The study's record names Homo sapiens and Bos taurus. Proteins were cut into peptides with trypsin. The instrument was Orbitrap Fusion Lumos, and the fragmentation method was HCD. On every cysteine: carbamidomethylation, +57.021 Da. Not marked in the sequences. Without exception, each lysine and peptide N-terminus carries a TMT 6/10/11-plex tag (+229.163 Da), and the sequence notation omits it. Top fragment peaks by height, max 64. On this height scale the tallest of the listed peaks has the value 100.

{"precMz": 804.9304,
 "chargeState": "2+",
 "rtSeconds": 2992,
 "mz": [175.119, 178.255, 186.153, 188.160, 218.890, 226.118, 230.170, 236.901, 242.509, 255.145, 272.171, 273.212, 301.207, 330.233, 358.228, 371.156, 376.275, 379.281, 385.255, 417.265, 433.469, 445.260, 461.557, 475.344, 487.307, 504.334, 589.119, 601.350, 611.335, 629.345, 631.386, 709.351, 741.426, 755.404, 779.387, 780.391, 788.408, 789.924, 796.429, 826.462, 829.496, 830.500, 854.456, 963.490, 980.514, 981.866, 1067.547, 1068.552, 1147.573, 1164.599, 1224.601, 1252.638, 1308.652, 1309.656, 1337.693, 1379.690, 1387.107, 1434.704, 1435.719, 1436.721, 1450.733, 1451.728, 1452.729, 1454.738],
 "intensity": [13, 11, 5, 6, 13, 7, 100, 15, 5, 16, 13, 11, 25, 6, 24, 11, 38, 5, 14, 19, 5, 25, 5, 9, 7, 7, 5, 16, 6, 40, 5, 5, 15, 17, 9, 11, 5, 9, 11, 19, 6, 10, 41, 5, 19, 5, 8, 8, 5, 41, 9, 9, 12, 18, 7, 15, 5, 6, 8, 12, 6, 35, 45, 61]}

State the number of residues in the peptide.
14 residues long.

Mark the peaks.
175.119 is y1+, 230.170 is intact tag, 255.145 is y2-NH3+, 272.171 is y2+, 273.212 is a1+, 301.207 is b1+, 330.233 is a2+, 358.228 is b2+, 371.156 is int PSGE, 385.255 is y3+, 417.265 is a3+, 445.260 is b3+, 601.350 is a5+, 611.335 is b5-H2O+, 629.345 is b5+, 755.404 is y7+, 826.462 is a7+, 854.456 is b7+, 963.490 is y9-NH3+, 980.514 is y9+, 1067.547 is y10+, 1068.552 is y10+ isotope, 1147.573 is y11-NH3+, 1164.599 is y11+, 1224.601 is b11+, 1308.652 is y13+, 1309.656 is y13+ isotope, 1337.693 is b12+

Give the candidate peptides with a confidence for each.
AGSPSPQPSGELPR (0.99)

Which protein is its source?
Rho GTPase-activating protein 45 (ARHGAP45, Q92619, Homo sapiens), residues 21 to 34.